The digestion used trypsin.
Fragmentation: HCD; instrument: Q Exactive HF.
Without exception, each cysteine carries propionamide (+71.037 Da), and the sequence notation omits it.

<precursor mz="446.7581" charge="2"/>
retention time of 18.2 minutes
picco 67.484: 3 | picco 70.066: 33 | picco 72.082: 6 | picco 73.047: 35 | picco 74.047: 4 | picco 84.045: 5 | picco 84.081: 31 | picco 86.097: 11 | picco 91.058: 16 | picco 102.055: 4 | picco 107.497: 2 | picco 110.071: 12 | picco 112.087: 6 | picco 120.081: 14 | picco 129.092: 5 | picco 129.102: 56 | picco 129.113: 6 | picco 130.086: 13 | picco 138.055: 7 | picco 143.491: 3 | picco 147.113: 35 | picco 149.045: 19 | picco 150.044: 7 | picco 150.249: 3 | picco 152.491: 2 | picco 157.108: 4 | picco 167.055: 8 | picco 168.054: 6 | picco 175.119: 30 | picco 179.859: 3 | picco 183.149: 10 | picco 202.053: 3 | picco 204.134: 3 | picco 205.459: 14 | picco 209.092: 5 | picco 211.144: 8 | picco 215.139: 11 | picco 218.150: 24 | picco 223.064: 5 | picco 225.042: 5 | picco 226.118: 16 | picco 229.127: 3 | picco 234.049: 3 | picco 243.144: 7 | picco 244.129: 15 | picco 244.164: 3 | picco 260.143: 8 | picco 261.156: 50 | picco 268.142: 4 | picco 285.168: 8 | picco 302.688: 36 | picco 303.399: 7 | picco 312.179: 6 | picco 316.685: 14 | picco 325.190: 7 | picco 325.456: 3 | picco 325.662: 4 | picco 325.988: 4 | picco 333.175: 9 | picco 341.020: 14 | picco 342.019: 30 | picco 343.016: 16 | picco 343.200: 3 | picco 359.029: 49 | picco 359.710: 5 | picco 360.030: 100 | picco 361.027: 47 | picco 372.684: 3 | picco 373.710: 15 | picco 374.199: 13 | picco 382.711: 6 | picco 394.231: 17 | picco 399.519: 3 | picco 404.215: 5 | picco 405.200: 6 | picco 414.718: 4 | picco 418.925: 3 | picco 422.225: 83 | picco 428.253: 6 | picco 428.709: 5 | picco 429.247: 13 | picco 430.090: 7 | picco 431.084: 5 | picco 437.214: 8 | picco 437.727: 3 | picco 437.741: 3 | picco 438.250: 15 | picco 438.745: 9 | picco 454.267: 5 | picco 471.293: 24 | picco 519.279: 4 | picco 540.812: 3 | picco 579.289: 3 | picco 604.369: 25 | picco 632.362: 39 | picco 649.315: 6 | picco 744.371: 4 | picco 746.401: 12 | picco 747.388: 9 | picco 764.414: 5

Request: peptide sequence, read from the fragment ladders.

Neutral mass 891.502 Da (precursor m/z 446.7581, 2+).

y ladder (C-terminus first), start = water + proton (19.018):
y1 147.113: +128.095 = K
y2 261.156: +114.043 = N
y4 471.293: +210.137 = a gap consistent with L/I + P
How far from the last y ion to MH+? 421.22 = an unassigned stretch

With a proton (1.007) as the starting point, the b ladder from the N-terminus reads:
b2 285.168: +284.161 = a gap consistent with Q + R
b3 422.225: +137.057 = H
b4 519.279: +97.054 = P
b5 632.362: +113.083 = L/I
b6 746.401: +114.039 = N
Last b -> MH+ - H2O (whole peptide): 128.10 = K

The steps fix [284.161]HPLNK, where a mass stands for residues that they leave open. Any L could be I.

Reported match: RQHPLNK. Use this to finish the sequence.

RQ weighs 284.160, for the gap of 284.161.
The peptide's calculated mass is 891.504 Da.

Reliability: high
Assignments: 70.066 = imm. P; 84.045 = imm. Q-NH3; 84.081 = imm. K-NH3; 86.097 = imm. L/I; 110.071 = imm. H; 112.087 = imm. R-NH3; 129.102 = y1-H2O; 129.113 = a1; 130.086 = y1-NH3; 147.113 = y1; 243.144 = y2-H2O; 244.129 = y2-NH3; 260.143 = b4++; 261.156 = y2; 268.142 = b2-NH3; 285.168 = b2; 316.685 = b5++; 325.190 = PLN internal; 373.710 = b6++; 394.231 = a3; 404.215 = b3-H2O; 405.200 = b3-NH3; 422.225 = b3; 438.250 = parent-NH3++; 454.267 = y4-NH3; 471.293 = y4; 519.279 = b4; 604.369 = a5; 632.362 = b5; 746.401 = b6